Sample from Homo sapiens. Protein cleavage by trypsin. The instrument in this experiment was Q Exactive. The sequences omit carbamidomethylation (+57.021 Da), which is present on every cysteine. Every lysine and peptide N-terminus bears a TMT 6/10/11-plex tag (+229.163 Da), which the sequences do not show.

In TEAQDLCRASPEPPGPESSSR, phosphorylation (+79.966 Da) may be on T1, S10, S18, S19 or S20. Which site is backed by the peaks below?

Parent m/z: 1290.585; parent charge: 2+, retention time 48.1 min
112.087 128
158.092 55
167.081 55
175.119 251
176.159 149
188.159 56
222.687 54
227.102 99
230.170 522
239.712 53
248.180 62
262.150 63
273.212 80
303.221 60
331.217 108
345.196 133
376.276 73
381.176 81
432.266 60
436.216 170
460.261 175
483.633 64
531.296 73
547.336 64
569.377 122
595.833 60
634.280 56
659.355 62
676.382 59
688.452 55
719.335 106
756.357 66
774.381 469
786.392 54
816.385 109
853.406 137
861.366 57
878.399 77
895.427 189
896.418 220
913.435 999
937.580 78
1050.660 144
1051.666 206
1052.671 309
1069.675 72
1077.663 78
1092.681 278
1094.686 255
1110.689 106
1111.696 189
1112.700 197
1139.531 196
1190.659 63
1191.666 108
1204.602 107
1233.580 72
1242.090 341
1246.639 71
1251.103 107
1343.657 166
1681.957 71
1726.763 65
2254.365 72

S10 bears the modification, and the peptide is TEAQDLCRAS(+79.97)PEPPGPESSSR. The fragment evidence, y4 at 436.216, y9 at 913.435 and y11 at 1139.531, agrees with S10 but not with S18. It is S10, and not T1, that fits b1 at 331.217, b2 at 460.261 and b5 at 774.381. What is seen for y4 at 436.216, y9 at 913.435 and y11 at 1139.531 fits S10 and does not fit S19.

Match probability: 99%
Assignments:
R-NH3 immonium 112.087
y1-NH3 158.092
y1 175.119
intact tag 230.170
y2 262.150
a1 303.221
b1 331.217
int(EPPG) 381.176
a2 432.266
y4 436.216
b2 460.261
b3 531.296
b4 659.355
y7 719.335
b5 774.381
y8 816.385
y9-H2O 895.427
y9-NH3 896.418
y9 913.435
y11 1139.531
b10-H3PO4 1343.657